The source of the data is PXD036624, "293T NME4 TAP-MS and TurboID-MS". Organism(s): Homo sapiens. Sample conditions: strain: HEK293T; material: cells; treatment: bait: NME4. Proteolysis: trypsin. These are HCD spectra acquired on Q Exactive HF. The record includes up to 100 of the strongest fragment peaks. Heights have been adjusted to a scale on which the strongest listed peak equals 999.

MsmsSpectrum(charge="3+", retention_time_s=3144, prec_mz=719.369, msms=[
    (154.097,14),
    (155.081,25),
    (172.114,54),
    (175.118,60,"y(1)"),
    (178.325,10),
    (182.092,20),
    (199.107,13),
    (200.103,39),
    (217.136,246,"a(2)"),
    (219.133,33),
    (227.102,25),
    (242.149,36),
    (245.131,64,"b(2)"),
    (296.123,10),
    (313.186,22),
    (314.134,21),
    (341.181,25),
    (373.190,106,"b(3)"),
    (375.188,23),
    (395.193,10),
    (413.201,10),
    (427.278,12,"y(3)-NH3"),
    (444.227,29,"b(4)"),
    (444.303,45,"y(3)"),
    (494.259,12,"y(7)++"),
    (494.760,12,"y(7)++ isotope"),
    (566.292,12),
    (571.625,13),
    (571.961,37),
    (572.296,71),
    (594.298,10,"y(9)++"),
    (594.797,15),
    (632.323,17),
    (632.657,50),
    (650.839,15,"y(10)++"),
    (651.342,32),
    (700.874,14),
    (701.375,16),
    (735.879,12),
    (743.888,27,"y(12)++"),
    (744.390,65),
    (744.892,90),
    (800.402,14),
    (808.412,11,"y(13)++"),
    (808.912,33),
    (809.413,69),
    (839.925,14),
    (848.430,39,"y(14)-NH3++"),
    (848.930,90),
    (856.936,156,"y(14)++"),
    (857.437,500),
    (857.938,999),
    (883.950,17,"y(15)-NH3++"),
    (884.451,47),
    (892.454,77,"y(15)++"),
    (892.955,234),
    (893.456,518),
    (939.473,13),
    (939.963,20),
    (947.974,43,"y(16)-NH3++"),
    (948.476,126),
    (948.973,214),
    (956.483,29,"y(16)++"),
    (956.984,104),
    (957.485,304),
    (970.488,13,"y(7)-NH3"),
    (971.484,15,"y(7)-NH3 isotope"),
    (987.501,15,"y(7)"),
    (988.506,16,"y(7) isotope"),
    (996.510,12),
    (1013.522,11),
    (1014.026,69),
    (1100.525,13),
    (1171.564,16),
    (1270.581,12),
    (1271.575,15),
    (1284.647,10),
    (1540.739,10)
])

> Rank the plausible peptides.
MLQAPESVLAEHYQDLRR, 99%

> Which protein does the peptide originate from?
Nucleoside diphosphate kinase, mitochondrial (NME4, O00746), residues 73 to 90.